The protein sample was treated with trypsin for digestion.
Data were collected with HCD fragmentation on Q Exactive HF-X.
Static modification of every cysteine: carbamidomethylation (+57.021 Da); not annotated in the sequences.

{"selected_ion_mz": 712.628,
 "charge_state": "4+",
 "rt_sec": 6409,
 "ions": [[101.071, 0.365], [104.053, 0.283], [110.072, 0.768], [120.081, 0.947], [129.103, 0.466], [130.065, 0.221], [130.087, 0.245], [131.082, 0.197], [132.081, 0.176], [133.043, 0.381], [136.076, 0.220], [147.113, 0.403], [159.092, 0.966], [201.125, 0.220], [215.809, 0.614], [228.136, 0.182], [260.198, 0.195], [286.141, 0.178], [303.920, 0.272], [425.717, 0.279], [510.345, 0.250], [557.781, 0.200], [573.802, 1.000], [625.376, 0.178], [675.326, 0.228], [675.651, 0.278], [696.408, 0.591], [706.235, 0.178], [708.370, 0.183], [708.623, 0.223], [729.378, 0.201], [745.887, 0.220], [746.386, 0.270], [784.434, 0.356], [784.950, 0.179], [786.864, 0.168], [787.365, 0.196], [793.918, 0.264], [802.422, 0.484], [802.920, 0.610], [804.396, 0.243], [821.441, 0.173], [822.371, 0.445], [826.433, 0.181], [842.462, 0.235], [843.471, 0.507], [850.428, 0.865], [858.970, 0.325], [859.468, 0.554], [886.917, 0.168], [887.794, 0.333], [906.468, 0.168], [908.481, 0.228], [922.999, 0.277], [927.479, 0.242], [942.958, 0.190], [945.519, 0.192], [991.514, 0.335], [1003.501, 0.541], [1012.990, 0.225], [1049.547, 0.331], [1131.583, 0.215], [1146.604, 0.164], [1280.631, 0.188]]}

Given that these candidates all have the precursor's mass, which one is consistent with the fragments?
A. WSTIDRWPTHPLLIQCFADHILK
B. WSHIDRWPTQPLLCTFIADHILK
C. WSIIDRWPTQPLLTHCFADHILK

Choice A, WSTIDRWPTHPLLIQCFADHILK. Looking at matched b and y ions, we get 15 for A, 6 for B and 9 for C.

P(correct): 0.99
Identified fragments: 159.092 [immonium W] | 120.081 [immonium F] | 110.072 [immonium H] | 802.920 [b13++ isotope] | 696.408 [y6+] | 859.468 [b14++ isotope] | 1003.501 [y8+] | 843.471 [y7+] | 802.422 [b13++] | 129.103 [y1-H2O+] | 147.113 [y1+] | 133.043 [immonium C(cam)] | 101.071 [immonium Q] | 784.434 [y13++] | 887.794 [y22+++] | 858.970 [b14++] | 922.999 [b15++] | 746.386 [b12++ isotope] | 793.918 [b13-NH3++] | 510.345 [y4+] | 130.087 [y1-NH3+] | 708.623 [p-NH3++++ isotope] | 745.887 [b12++] | 1131.583 [y9+] | 557.781 [y9-NH3++] | 260.198 [y2+] | 1280.631 [b10+] | 708.370 [p-NH3++++] | 826.433 [y7-NH3+] | 625.376 [y5+]